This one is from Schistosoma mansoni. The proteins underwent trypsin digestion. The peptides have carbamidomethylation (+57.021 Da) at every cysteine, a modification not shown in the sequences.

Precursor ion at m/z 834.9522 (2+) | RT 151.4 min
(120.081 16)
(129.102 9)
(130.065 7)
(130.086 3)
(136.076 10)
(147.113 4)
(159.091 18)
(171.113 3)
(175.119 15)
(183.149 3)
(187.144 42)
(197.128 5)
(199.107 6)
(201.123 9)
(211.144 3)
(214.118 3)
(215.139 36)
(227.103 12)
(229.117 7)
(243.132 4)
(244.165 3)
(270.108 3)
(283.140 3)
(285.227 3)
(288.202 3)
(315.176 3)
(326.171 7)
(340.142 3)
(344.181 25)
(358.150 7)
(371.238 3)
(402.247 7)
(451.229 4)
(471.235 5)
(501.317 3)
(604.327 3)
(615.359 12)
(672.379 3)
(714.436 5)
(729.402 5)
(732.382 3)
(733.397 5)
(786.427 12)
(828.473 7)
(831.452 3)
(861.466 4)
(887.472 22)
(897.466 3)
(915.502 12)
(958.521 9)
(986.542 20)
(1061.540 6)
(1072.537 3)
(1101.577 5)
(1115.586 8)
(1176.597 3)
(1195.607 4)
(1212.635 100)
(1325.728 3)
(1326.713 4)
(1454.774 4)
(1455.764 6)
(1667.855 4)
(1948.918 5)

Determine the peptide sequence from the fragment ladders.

With a charge of 2+, the precursor at m/z 834.9522 amounts to 1667.890 Da as a neutral molecule.

y series (read from the C-terminus; start 19.018, water plus a proton):
y1 175.119: +156.101 = R
y2 288.202: +113.083 = L/I
y? 672.379: +384.177 = a gap (residues unknown)
y? 729.402: +57.023 = G
y? 786.427: +57.025 = G
y? 887.472: +101.045 = T
y? 986.542: +99.070 = V
y? 1115.586: +129.044 = E
y? 1212.635: +97.049 = P
y? 1325.728: +113.093 = L/I
y? 1454.774: +129.046 = E
Remainder from the last y ion to MH+: 214.12 = maybe L/I + T; order not shown

b series read N-terminus first; origin at a proton (1.007):
b2 215.139: +214.132 = maybe L/I + T; order not shown
b3 344.181: +129.042 = E
b? 1195.607: +851.426 = a gap (residues unknown)
MH+ minus water minus the last b ion: 455.28 = a gap (residues unknown)

From b 1195.607, y 672.379 and the neutral mass: 198.08 = maybe P + T; order not shown
From b 1195.607, y 288.202 and the neutral mass: 186.10 = W

Sequence with mass gaps: [214.132]ELPEVTGG[198.08]WLR. Leu and Ile weigh the same, so both are written L.

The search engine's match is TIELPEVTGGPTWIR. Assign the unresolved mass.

TI weighs 214.132, for the gap of 214.132.
PT weighs 198.100, for the gap of 198.08.
Peptide mass: 1667.888 Da (calculated).

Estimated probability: 99%
Fragment assignments: 159.091 -> W immonium, 175.119 -> y1, 183.149 -> int LP-CO, 187.144 -> a2, 197.128 -> b2-H2O, 199.107 -> int PT, 201.123 -> int VT, 211.144 -> int LP, 215.139 -> b2, 227.103 -> int PE, 229.117 -> int EV, 243.132 -> int IE, 288.202 -> y2, 326.171 -> b3-H2O, 344.181 -> b3, 672.379 -> y5, 729.402 -> y6, 786.427 -> y7, 887.472 -> y8, 986.542 -> y9, 1115.586 -> y10, 1195.607 -> b12, 1212.635 -> y11, 1325.728 -> y12, 1454.774 -> y13
Probable second peptide in the scan: LGVSANSVHGYVIGEHGDSSVAVWSNVNVAGVR/4 at m/z 834.92, with 171.113 -> b2, 402.247 -> y4, 501.317 -> y5, 615.359 -> y6, 828.473 -> y8, 915.502 -> y9, 1101.577 -> y10